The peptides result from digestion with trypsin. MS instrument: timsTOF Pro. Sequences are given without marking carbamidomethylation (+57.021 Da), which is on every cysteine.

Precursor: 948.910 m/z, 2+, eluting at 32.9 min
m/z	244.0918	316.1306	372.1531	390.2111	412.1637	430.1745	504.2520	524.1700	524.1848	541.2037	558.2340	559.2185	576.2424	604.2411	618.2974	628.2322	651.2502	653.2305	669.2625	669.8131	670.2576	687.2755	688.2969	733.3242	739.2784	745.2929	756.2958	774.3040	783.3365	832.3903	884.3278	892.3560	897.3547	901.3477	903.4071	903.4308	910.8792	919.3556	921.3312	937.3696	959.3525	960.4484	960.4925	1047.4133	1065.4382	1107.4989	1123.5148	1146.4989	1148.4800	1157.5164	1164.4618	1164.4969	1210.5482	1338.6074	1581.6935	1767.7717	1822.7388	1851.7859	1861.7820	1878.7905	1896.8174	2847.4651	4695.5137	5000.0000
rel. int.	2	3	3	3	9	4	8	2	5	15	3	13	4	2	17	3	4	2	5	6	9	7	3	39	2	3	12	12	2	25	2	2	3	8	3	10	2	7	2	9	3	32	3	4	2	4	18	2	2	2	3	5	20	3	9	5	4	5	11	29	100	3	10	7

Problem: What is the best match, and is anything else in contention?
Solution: {"EWNEQSYGAVDNNSQR": "99%"}

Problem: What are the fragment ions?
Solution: int NE 244.09, b2 316.13, int NEQ 372.15, y3 390.21, b3-H2O 412.16, b3 430.17, y4 504.25, b4-H2O 541.20, int WNEQ 558.23, b4 559.22, y5 618.30, b5-H2O 669.26, y12++ 669.81, b5 687.28, y6 733.32, b6-H2O 756.30, b6 774.30, y7 832.39, y8 903.43, b7-H2O 919.36, b7 937.37, y9 960.45, b9-H2O 1047.41, b9 1065.44, y10 1123.51, b10-H2O 1146.50, b10 1164.50, y11 1210.55, y12 1338.61, y14 1581.69, y15 1767.77, parent 1896.82

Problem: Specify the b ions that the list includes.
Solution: b2, b3, b4, b5, b6, b7, b9 and b10.

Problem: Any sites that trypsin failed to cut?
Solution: Zero.